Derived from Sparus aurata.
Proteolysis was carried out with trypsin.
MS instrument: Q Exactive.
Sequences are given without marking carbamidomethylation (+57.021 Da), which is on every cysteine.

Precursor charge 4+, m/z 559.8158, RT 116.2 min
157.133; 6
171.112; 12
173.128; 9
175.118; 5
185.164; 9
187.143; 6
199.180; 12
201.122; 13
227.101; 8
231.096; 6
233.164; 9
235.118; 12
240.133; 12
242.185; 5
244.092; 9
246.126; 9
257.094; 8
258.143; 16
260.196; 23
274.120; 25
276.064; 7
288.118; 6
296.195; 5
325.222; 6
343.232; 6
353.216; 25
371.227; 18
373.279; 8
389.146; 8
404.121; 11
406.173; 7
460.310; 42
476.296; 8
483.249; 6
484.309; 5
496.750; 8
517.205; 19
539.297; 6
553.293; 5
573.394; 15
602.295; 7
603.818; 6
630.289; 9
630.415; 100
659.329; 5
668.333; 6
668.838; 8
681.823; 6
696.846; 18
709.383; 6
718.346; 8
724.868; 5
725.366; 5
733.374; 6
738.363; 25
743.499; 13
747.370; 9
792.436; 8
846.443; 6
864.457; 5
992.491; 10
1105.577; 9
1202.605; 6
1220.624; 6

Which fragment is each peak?
260.196	y2
373.279	y3
187.143	y3^2+
460.310	y4
573.394	y5
630.415	y6
743.499	y7
274.120	b2
389.146	b3
517.205	b4
630.289	b5
992.491	b8
496.750	b8^2+
1105.577	b9
553.293	b9^2+
603.818	b10^2+
668.333	b11^2+
696.846	b12^2+
747.370	b13^2+
242.185	y2-H2O
659.329	b11-H2O^2+
738.363	b13-H2O^2+
246.126	a2
602.295	a5
171.112	internal IG
173.128	internal IS-CO
201.122	internal IS
231.096	internal TE
235.118	internal PH
240.133	internal GIS-H2O
244.092	internal DQ
258.143	internal GIS
276.064	internal CD
288.118	internal TEG
371.227	internal IGIS
404.121	internal CDQ
476.296	internal IKPH
668.838	b11^2+ isotope

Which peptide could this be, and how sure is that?
LCDQIKPHITEGTIGISLIK
ID confidence: very high

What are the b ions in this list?
b2, b3, b4, b5, b8, b9, b10, b11, b12 and b13.

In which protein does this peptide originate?
Glycerol-3-phosphate dehydrogenase [NAD(+)] (LOC115577296, A0A671WUQ5), residues 174 to 193.